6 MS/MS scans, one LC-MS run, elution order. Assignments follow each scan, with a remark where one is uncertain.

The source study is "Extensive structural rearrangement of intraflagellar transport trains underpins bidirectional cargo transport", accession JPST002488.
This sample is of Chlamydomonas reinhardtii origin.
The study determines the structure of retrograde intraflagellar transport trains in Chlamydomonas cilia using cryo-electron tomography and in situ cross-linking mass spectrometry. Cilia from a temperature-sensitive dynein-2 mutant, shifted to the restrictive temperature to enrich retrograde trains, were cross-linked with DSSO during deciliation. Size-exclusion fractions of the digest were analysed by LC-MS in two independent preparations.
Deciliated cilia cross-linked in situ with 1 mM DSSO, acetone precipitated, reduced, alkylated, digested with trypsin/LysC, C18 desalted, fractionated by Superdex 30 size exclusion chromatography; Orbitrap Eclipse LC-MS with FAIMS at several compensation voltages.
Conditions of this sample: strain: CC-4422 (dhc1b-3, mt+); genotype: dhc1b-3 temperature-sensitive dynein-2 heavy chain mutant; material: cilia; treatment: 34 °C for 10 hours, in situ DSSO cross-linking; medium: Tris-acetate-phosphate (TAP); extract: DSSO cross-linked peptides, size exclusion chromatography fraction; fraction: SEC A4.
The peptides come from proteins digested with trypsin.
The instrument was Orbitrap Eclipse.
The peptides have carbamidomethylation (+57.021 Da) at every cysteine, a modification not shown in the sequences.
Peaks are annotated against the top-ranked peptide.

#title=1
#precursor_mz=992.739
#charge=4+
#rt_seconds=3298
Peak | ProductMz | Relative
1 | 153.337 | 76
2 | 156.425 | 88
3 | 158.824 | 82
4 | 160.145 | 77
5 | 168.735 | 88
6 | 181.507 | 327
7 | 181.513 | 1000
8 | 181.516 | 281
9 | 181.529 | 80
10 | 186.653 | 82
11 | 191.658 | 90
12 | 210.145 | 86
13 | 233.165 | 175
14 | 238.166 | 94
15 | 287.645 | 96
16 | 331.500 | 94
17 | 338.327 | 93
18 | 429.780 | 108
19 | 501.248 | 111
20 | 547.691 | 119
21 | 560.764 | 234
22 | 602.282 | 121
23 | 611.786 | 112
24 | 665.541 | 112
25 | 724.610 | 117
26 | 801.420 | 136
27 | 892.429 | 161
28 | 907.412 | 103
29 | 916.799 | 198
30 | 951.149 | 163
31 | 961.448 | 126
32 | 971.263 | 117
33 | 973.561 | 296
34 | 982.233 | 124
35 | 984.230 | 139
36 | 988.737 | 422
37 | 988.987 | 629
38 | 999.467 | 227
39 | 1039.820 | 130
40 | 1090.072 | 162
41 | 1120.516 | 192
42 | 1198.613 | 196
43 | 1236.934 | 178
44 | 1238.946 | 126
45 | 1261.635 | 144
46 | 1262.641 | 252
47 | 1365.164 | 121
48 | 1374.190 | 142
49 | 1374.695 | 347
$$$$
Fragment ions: 973.56 [y8] | 1261.64 [y21++] | 1374.19 [y23++ +PQ] | 907.41 [b8] | 1120.52 [b10 +VN] | 560.76 [b10++] | 602.28 [b11-H2O++] | 233.17 [a2] | 1374.70 [y23++ 13C]
Top candidate: FLGEHADHVNTPQQTDNDELERYTLAPALWFLAR (0.60); other (0.40)
Measured neutral mass: 3966.927 Da

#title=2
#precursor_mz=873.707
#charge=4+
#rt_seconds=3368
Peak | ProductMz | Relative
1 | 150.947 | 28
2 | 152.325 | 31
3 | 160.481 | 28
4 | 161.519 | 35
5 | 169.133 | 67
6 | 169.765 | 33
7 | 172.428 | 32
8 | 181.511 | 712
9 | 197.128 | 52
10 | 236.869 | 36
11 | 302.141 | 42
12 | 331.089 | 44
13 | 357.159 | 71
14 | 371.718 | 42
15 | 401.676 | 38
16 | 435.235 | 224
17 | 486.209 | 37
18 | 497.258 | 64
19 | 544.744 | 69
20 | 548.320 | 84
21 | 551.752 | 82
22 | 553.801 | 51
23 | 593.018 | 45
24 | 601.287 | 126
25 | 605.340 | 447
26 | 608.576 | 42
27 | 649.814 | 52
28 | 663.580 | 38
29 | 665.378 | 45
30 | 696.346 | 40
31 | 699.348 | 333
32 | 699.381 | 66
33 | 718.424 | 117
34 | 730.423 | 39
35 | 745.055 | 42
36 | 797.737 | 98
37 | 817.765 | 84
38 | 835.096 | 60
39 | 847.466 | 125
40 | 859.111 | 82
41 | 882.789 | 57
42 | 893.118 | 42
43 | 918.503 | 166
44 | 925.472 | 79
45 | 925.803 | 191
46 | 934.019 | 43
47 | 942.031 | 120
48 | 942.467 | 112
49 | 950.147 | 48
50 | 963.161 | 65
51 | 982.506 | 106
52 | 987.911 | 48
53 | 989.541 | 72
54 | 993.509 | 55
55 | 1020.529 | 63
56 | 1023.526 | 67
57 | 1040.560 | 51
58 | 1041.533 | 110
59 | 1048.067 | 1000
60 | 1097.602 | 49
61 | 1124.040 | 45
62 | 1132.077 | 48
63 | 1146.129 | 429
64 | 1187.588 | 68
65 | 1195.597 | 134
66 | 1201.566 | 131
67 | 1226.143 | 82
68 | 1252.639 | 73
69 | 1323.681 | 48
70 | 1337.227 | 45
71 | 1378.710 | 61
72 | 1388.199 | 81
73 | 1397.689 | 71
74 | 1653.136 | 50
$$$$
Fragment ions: 435.24 [y3 +PYR] | 548.32 [y4 +L] | 605.34 [y5 +G] | 718.42 [y6 +L] | 847.47 [y7 +E] | 918.50 [y8 +A] | 989.54 [y9 +A] | 942.03 [y18++] | 1048.07 [y20++ +PD] | 1097.60 [y21++ +V] | 1146.13 [y22++ +P] | 1226.14 [y23++ +C] | 817.77 [y23+++] | 942.47 [b8] | 1041.53 [b9 +V] | 1201.57 [b10 +C] | 601.29 [b10++] | 649.81 [b11++ +P] | 1397.69 [b12 +V] | 699.35 [b12++] | 1195.60 [b22++] | 835.10 [b23+++ +I] | 925.47 [b26+++ +AAE] | 963.16 [b27+++ +L] | 696.35 [b6-H2O] | 1023.53 [b9-H2O] | 169.13 [int. PV-CO] | 197.13 [int. PV] | 357.16 [int. VCP] | 925.80 [b26+++ 13C]
Top candidate: QKGWDVDIVCPVPDGSRPAAIQIAAELGLPYR (0.90)
Molecular formula: C156H247N43O46S; Protein: amidophosphoribosyltransferase (CHLRE_05g234638v5, A0A2K3DSL4); Species: Chlamydomonas reinhardtii; Measured neutral mass: 3490.799 Da

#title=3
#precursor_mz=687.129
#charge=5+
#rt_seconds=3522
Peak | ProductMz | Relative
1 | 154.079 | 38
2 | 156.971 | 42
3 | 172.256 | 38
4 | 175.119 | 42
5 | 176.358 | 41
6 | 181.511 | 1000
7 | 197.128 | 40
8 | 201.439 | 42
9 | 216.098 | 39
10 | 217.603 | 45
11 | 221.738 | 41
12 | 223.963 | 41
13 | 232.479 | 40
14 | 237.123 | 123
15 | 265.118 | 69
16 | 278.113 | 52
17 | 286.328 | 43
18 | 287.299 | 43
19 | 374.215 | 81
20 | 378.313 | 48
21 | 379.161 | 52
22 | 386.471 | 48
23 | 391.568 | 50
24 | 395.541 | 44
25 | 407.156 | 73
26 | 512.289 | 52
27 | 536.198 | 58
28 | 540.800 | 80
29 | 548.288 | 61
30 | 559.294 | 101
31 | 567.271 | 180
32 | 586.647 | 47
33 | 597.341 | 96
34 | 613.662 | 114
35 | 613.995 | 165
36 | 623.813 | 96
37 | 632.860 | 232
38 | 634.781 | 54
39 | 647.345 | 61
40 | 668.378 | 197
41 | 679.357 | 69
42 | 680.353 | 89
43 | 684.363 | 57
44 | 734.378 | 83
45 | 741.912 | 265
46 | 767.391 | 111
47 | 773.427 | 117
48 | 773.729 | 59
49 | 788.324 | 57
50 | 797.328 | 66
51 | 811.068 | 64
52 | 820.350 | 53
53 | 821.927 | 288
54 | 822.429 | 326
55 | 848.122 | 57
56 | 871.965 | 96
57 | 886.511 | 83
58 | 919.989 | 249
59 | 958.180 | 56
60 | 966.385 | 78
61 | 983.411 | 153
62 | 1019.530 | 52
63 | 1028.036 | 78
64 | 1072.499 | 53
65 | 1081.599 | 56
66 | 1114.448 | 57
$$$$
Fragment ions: 175.12 [y1 +R] | 374.22 [y3 +AQ] | 559.29 [y5 +GQ] | 773.43 [y7 +TL] | 886.51 [y8 +L] | 512.29 [y9++ +H] | 540.80 [y10++ +G] | 597.34 [y11++ +L] | 632.86 [y12++ +A] | 668.38 [y13++ +A] | 741.91 [y14++ +F] | 821.93 [y15++ +C] | 548.29 [y15+++] | 919.99 [y17++ +PV] | 613.66 [y17+++] | 647.35 [y18+++ +T] | 407.16 [b4] | 536.20 [b5 +E] | 820.35 [b8 +LGN] | 983.41 [b9 +Y] | 1114.45 [b10 +M] | 966.39 [b9-NH3] | 379.16 [a4] | 614.00 [y17+++ 13C] | 822.43 [y15++ 13C]
Top candidate: AGYDELGNYMTYNTPVCFAALGHLTLGQAQR (0.99)
Molecular formula: C151H227N41O47S2; Protein: SRCR domain-containing protein (CHLRE_05g240700v5, A0A2K3DT68); Species: Chlamydomonas reinhardtii; Measured neutral mass: 3430.609 Da

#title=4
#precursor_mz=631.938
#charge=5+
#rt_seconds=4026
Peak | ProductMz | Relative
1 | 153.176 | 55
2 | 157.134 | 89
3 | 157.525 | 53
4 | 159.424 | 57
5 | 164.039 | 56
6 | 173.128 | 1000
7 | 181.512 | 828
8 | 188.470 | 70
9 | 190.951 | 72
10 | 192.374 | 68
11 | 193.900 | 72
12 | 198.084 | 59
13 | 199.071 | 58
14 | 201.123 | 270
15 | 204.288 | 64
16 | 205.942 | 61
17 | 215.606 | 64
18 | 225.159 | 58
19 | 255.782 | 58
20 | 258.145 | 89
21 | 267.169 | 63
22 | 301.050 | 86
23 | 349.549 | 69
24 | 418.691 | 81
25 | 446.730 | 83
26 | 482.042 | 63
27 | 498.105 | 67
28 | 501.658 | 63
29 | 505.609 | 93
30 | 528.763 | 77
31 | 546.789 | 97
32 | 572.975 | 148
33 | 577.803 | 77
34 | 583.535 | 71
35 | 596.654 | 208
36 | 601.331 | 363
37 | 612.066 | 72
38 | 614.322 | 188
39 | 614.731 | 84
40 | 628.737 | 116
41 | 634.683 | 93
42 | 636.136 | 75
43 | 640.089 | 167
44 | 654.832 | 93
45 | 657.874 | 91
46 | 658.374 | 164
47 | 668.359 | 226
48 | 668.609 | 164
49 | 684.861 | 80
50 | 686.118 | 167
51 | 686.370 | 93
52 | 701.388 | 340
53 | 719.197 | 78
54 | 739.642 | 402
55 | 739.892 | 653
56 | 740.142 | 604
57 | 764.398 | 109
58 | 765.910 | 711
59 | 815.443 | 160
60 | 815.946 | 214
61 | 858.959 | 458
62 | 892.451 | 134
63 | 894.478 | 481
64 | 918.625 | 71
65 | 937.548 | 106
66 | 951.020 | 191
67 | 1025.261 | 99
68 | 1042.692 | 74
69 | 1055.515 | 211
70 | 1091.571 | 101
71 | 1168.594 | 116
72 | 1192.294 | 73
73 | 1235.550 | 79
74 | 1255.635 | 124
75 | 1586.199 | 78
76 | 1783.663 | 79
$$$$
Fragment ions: 601.33 [y10++] | 657.87 [y11++ +L] | 701.39 [y12++ +S] | 765.91 [y13++ +E] | 815.44 [y14++ +V] | 858.96 [y15++ +S] | 572.98 [y15+++] | 894.48 [y16++ +A] | 596.65 [y16+++] | 951.02 [y17++ +I] | 201.12 [b2 +SL] | 258.15 [b3 +G] | 546.79 [b10++] | 1255.64 [b11 +Y] | 684.86 [b12++ +I] | 1168.59 [b22-H2O++] | 173.13 [a2] | 815.95 [y14++ 13C]
Top candidate: SLGLLHDLQDYIASVESLAAEQKKELER (0.90)
Molecular formula: C138H227N37O47; Protein: Lebercilin domain-containing protein (CHLRE_14g612750v5, A0A2K3CXC7); Species: Chlamydomonas reinhardtii; Measured neutral mass: 3154.654 Da

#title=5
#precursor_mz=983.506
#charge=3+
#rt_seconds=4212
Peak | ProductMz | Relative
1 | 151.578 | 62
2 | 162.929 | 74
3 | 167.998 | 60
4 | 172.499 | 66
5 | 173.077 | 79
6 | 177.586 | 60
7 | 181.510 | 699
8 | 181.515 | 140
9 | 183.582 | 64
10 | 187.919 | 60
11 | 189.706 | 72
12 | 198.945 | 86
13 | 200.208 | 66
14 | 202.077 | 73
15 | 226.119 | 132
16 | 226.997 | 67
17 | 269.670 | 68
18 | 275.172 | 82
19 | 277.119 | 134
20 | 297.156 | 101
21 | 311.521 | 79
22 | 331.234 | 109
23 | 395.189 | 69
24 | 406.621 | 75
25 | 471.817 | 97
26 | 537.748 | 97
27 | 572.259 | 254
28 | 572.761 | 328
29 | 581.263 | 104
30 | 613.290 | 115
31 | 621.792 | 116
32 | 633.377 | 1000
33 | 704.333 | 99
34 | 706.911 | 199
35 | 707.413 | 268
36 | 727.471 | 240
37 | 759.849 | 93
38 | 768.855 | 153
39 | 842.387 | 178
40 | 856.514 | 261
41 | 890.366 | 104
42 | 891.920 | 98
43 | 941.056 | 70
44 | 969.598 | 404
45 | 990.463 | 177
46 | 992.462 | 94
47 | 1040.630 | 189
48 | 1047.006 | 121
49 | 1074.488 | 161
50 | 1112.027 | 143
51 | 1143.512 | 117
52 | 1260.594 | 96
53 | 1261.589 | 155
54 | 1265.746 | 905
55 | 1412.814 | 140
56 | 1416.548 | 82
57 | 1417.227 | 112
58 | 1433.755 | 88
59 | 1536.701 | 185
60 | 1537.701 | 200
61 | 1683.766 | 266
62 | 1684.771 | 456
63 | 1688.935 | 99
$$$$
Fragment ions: 331.23 [y3 +AIK] | 727.47 [y7] | 856.51 [y8 +E] | 969.60 [y9 +I] | 1040.63 [y10 +A] | 1265.75 [y12 +PQ] | 633.38 [y12++] | 1412.81 [y13 +F] | 706.91 [y13++] | 1688.94 [y15 +FE] | 890.37 [b7] | 1074.49 [b9 +LA] | 537.75 [b9++] | 581.26 [b10++ +S] | 1260.59 [b11 +V] | 704.33 [b12++ +F] | 1536.70 [b13 +E] | 768.86 [b13++] | 1683.77 [b14 +F] | 842.39 [b14++] | 990.46 [b17++ +PQA] | 1047.01 [b18++ +I] | 1143.51 [b10-H2O] | 572.26 [b10-H2O++] | 621.79 [b11-H2O++] | 759.85 [b13-H2O++] | 226.12 [int. PQ] | 277.12 [int. FE] | 297.16 [int. PQA] | 572.76 [b10-H2O++ 13C] | 707.41 [y13++ 13C] | 1537.70 [b13 13C] | 1684.77 [b14 13C]
Top candidate: ECDRLSELASVFEFPQAIEPVTVAIK (0.90)
Molecular formula: C132H210N32O42S; Measured neutral mass: 2947.496 Da

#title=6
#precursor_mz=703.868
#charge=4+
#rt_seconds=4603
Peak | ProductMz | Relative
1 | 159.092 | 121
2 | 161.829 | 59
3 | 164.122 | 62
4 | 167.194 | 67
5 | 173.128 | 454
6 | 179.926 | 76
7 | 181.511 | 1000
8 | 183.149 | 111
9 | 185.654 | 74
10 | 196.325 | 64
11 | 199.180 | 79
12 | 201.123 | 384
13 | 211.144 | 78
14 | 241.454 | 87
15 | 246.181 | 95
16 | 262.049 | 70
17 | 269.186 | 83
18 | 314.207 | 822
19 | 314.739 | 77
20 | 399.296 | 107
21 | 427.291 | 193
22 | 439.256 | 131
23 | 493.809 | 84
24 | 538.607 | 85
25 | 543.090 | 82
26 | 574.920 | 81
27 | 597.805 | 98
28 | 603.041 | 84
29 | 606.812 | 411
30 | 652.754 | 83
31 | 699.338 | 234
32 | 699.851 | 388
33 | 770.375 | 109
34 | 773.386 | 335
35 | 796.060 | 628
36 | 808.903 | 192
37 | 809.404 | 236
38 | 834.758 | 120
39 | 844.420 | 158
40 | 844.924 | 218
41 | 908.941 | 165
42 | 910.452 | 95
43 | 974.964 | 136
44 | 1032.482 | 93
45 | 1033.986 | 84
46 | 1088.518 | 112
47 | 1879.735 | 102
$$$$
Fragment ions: 246.18 [y2 +VK] | 606.81 [y11++] | 699.85 [y12++ +W] | 773.39 [y13++ +F] | 808.90 [y14++ +A] | 844.42 [y15++ +A] | 908.94 [y16++ +E] | 1088.52 [y19++ +LDM] | 796.06 [y21+++ +PL] | 201.12 [b2 +SL] | 314.21 [b3 +L] | 427.29 [b4 +I] | 597.81 [y11-H2O++] | 173.13 [a2] | 399.30 [a4] | 183.15 [int. IP-CO] | 211.14 [int. IP] | 439.26 [int. PLLD] | 699.34 [int. PLLDME] | 159.09 [Imm-W] | 809.40 [y14++ 13C] | 844.92 [y15++ 13C]
Top candidate: SLLIPLLDMEAAFWTQNQHGVAMVK (0.90)
Molecular formula: C128H202N32O35S2; Protein: ABC transporter domain-containing protein (CHLRE_04g224500v5, A0A2K3DUH3); Species: Chlamydomonas reinhardtii; Measured neutral mass: 2811.443 Da